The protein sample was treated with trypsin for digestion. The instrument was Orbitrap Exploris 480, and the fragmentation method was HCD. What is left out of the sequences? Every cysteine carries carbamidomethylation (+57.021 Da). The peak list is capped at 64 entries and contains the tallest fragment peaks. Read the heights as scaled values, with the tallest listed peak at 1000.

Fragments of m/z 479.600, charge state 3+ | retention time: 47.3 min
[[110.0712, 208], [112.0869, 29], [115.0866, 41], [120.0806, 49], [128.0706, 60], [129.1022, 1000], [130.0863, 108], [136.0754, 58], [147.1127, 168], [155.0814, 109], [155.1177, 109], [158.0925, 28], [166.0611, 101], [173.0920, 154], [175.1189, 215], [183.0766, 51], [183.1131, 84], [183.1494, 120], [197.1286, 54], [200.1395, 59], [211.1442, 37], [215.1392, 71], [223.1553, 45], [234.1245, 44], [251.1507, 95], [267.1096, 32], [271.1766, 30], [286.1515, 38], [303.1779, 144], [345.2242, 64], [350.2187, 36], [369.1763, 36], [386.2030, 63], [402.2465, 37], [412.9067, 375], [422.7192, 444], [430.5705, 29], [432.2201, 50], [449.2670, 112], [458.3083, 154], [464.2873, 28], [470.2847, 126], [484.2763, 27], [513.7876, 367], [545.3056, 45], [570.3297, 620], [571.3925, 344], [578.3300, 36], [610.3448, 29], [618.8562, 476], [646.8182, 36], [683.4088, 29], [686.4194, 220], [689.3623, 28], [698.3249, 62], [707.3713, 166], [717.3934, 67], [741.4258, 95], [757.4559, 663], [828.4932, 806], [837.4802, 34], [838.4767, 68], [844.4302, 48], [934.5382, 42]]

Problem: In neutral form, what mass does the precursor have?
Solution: 1435.778 Da, which is the difference m/z − 1.00728 multiplied by 3.

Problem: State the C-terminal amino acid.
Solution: That is arginine (R).

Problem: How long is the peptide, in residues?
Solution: Number of residues: 12.

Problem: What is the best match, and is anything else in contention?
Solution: EAPLERPVIEQR (99%)

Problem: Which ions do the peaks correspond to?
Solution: 570.3297 [y9++], 618.8562 [y10++], 412.9067 [y10+++], 513.7876 [y8++], 175.1189 [y1], 173.0920 [a2], 303.1779 [y2], 449.2670 [y7++], 741.4258 [y6], 183.0766 [b2-H2O], 432.2201 [y3], 545.3056 [y4], 286.1515 [y2-NH3], 112.0869 [imm R-NH3], 610.3448 [y10-NH3++], 158.0925 [y1-NH3]
Probable co-eluting peptide: KAADILAVR, charge 2, m/z 478.80; its peaks: 200.1395 [b2], 271.1766 [b3], 345.2242 [y3], 386.2030 [b4], 458.3083 [y4], 571.3925 [y5], 683.4088 [b7], 686.4194 [y6], 757.4559 [y7], 828.4932 [y8]